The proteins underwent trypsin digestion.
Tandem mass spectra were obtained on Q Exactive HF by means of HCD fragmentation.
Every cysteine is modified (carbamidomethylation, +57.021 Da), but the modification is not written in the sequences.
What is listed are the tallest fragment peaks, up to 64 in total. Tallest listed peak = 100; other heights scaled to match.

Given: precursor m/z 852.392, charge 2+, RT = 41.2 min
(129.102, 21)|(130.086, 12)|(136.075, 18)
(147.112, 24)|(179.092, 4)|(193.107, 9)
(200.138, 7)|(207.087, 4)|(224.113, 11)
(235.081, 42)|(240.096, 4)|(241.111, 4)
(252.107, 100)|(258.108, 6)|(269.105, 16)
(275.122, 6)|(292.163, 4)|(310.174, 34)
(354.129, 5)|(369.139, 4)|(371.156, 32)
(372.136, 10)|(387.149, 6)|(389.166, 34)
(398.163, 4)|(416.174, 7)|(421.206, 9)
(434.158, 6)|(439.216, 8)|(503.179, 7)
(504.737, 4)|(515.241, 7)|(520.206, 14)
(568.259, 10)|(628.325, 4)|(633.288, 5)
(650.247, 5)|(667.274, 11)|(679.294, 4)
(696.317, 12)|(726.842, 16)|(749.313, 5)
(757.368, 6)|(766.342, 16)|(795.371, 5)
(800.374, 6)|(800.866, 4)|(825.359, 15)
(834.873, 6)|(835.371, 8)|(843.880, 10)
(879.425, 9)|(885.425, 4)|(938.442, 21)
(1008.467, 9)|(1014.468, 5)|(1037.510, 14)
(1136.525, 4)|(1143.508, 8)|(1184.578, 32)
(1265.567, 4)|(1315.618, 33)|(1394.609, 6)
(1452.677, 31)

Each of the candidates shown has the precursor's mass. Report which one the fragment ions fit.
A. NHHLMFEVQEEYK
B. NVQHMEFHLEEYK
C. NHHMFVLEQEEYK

Candidate C. Looking at matched b and y ions, we get 17 for A, 9 for B and 25 for C.

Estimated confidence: 99%
Fragment annotation:
b2: 252.107
b2-NH3: 235.081
b3: 389.166
y2: 310.174
y10: 1315.618
b3-H2O: 371.156
y9: 1184.578
y11: 1452.677
y1: 147.112
y7: 938.442
y1-H2O: 129.102
immonium Y: 136.075
internal-HM: 269.105
b6: 766.342
y11^2+: 726.842
y6: 825.359
b4: 520.206
y8: 1037.510
y1-NH3: 130.086
y5: 696.317
b5: 667.274
a2: 224.113
b3-NH3: 372.136
y4: 568.259
parent-NH3^2+: 843.880
y3-H2O: 421.206
b8: 1008.467
b7: 879.425
y3: 439.216
b4-NH3: 503.179
internal-HMF: 416.174
internal-HMFV: 515.241
b11: 1394.609
internal-EQE: 387.149
internal-EQ: 258.108
internal-HH: 275.122
b6-NH3: 749.313
b10^2+: 633.288
b5-NH3: 650.247
y12^2+: 795.371
y5-NH3: 679.294
b8^2+: 504.737
y2-H2O: 292.163
b10: 1265.567
internal-HM-CO: 241.111
b9: 1136.525
internal-EQ-H2O: 240.096
internal-EQE-H2O: 369.139